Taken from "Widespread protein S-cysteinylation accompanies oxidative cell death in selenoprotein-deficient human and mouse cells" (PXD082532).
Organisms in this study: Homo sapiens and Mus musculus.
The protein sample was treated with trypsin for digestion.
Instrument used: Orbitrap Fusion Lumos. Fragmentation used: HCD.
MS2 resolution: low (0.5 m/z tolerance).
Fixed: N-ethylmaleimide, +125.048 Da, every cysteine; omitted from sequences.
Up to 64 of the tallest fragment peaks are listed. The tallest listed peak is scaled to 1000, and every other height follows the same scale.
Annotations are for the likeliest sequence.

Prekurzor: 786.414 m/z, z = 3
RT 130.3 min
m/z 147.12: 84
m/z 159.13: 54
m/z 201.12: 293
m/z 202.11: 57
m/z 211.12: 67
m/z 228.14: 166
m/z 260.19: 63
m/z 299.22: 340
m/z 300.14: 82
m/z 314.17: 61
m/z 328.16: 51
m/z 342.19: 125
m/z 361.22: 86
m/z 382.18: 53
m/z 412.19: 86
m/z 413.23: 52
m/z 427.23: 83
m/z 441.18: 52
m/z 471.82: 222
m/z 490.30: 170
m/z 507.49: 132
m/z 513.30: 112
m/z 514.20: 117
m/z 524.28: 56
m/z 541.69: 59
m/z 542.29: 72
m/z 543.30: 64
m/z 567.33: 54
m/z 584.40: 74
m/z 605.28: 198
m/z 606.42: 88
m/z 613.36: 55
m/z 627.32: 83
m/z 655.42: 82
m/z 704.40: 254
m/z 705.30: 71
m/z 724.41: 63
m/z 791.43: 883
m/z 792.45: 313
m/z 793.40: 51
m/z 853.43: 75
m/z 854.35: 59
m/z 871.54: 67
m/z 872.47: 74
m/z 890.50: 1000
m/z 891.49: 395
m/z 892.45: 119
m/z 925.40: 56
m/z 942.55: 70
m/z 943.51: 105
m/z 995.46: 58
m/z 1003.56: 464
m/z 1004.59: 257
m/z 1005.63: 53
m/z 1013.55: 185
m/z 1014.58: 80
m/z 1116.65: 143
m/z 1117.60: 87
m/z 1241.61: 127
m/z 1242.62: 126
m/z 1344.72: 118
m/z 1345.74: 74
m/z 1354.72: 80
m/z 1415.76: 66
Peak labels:
  147.12 y1
  211.12 b2-NH3
  228.14 b2
  260.19 y2
  299.22 b3
  328.16 b7++
  361.22 y3
  412.19 b4
  471.82 b10++
  490.30 y4
  507.49 b11++
  513.30 b5
  567.33 b6-NH3
  584.40 b6
  605.28 y5
  606.42 y5 M+1
  627.32 a7
  655.42 b7
  704.40 y6
  705.30 y6 M+1
  724.41 b8-H2O
  791.43 y7
  792.45 y7 M+1
  853.43 b9-H2O
  871.54 b9
  872.47 y8-H2O
  890.50 y8
  891.49 y8 M+1
  942.55 b10
  995.46 b11-H2O
  1003.56 y9
  1004.59 y9 M+1
  1013.55 b11
  1014.58 b11 M+1
  1116.65 y10
  1117.60 y10 M+1
  1241.61 b12
  1344.72 y11
  1345.74 y11 M+1
  1354.72 b13
  1415.76 y12
Best match: INALTAASEAACLIVSVDETIK
Est. probability: 99%
Chemical formula: C102H173N25O36S | Bond coverage: 19 of 21 | Measured neutral mass: 2356.220 Da